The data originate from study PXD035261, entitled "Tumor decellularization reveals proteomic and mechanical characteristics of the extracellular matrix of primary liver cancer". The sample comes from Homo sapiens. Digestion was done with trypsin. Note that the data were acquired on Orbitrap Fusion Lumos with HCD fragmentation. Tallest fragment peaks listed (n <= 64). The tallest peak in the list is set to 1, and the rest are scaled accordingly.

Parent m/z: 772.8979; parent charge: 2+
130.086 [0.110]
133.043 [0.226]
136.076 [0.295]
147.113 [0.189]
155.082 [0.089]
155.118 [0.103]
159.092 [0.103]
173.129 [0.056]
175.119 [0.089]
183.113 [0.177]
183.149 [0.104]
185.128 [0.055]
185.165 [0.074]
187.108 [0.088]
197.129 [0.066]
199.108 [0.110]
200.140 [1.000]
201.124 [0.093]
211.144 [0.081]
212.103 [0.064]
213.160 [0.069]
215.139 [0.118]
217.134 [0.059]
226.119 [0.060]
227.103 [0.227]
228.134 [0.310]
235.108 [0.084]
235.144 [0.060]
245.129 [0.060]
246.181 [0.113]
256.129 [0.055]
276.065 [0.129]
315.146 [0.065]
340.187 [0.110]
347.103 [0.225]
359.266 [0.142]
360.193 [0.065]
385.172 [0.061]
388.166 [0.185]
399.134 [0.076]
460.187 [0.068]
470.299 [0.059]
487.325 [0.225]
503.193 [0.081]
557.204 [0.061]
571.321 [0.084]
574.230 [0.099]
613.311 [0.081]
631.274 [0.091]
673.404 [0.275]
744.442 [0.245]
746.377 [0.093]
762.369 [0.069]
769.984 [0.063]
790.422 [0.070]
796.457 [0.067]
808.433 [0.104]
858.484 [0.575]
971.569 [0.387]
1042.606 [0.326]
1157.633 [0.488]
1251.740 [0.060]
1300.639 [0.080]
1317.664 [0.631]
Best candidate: NLC[Carbamidomethyl]DALNAWQLVK
Est. probability: 99%
Chemical formula: C68H109N19O20S
Precursor error: -0.3 ppm
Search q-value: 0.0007
Taxon: Homo sapiens
Measured neutral mass: 1543.781 Da
Peptide ends: one end was not made by the enzyme
Peak identities: 200.14 a2 | 1317.66 y11 | 858.48 y7 | 1157.63 y10 | 971.57 y8 | 1042.61 y9 | 228.13 b2 | 673.40 y5 | 744.44 y6 | 133.04 imm. C(cam) | 347.10 int(C[Carbamidomethyl]DA) | 487.33 y4 | 147.11 y1 | 388.17 b3 | 359.27 y3 | 276.07 int(C[Carbamidomethyl]D) | 246.18 y2 | 130.09 y1-NH3 | 159.09 imm. W | 574.23 b5 | 503.19 b4 | 1300.64 y11-NH3 | 185.17 int(LV-CO) | 213.16 int(LV) | 460.19 int(LC[Carbamidomethyl]DA) | 315.15 int(WQ) | 557.20 b5-NH3 | 470.30 y4-NH3 | 185.13 int(AL)